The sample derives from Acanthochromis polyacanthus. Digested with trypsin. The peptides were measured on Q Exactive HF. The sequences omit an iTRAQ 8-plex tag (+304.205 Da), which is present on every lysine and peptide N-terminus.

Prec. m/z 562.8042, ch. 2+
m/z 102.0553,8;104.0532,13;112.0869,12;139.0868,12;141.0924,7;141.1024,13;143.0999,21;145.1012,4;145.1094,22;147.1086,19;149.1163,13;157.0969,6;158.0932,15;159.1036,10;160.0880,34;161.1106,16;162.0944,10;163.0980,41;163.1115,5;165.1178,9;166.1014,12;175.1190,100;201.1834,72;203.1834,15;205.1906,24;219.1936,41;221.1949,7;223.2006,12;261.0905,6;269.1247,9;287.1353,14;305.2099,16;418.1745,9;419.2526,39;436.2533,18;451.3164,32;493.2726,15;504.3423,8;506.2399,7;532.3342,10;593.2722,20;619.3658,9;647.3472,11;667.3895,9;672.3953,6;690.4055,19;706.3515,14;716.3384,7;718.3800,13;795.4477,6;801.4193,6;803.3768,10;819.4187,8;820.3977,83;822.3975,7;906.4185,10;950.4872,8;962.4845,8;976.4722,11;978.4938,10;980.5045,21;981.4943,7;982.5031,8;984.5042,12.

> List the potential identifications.
- NISAMER, probability 99%

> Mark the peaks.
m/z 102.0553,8 Imm-E;104.0532,13 Imm-M;112.0869,12 Imm-R-17;139.0868,12 ?;141.0924,7 ?;141.1024,13 ?;143.0999,21 ?;145.1012,4 ?;145.1094,22 ?;147.1086,19 ?;149.1163,13 ?;157.0969,6 ?;158.0932,15 y1-17;159.1036,10 ?;160.0880,34 ?;161.1106,16 ?;162.0944,10 ?;163.0980,41 ?;163.1115,5 ?;165.1178,9 ?;166.1014,12 ?;175.1190,100 y1;201.1834,72 ?;203.1834,15 ?;205.1906,24 ?;219.1936,41 ?;221.1949,7 ?;223.2006,12 ?;261.0905,6 ?;269.1247,9 ?;287.1353,14 y2-17;305.2099,16 intact tag;418.1745,9 y3-17;419.2526,39 b1;436.2533,18 ?;451.3164,32 ?;493.2726,15 ?;504.3423,8 a2;506.2399,7 y4;532.3342,10 b2;593.2722,20 y5;619.3658,9 b3;647.3472,11 ?;667.3895,9 ?;672.3953,6 b4-18;690.4055,19 b4;706.3515,14 y6;716.3384,7 ?;718.3800,13 ?;795.4477,6 ?;801.4193,6 ?;803.3768,10 ?;819.4187,8 ?;820.3977,83 ?;822.3975,7 ?;906.4185,10 ?;950.4872,8 b6;962.4845,8 ?;976.4722,11 ?;978.4938,10 ?;980.5045,21 ?;981.4943,7 ?;982.5031,8 ?;984.5042,12 ?.
Probably mixed in: MGPGATAGASEK, 3+, precursor 562.31. Ions: y1 451.3164, b2 493.2726, b4 647.3472, y3 667.3895, b5 718.3800, y5 795.4477